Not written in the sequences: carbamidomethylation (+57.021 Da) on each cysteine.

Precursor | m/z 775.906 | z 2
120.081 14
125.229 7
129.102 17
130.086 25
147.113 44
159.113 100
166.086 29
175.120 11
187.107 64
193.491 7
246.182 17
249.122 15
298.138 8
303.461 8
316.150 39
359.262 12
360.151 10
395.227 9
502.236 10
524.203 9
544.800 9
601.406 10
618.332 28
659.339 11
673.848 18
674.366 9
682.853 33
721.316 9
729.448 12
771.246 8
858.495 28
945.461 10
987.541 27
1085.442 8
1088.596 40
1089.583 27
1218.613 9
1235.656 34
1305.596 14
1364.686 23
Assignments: 147.113 [y1 +K]; 246.182 [y2 +V]; 359.262 [y3 +L]; 601.406 [y5 +NK]; 729.448 [y6 +Q]; 858.495 [y7 +E]; 987.541 [y8 +E]; 1088.596 [y9 +T]; 544.800 [y9++]; 1235.656 [y10 +F]; 618.332 [y10++]; 1364.686 [y11 +E]; 682.853 [y11++]; 187.107 [b2 +SV]; 316.150 [b3 +E]; 129.102 [y1-H2O]; 130.086 [y1-NH3]; 1218.613 [y10-NH3]; 673.848 [y11-H2O++]; 298.138 [b3-H2O]; 159.113 [a2]; 249.122 [FT internal]; 120.081 [immonium F]
Peptide: SVEFTEEQNKLVK [99%]
Theoretical neutral mass: 1549.7988 Da; Share of listed intensity explained: 76%; Bond coverage: 10 of 12; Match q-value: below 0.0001; Source protein: Ribosome-binding ATPase YchF (ychF, A0ABN3ZF30); Organism: Bacillus atrophaeus; Precursor neutral mass: 1549.797 Da

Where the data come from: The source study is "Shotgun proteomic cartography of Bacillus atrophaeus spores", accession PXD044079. The sample was prepared from Bacillus atrophaeus ATCC 9372. Experimental condition: strain: ATCC 9372; material: spores; extract: SDS-PAGE single band, trypsin digest. The protein sample was treated with trypsin for digestion. Acquired on Q Exactive HF.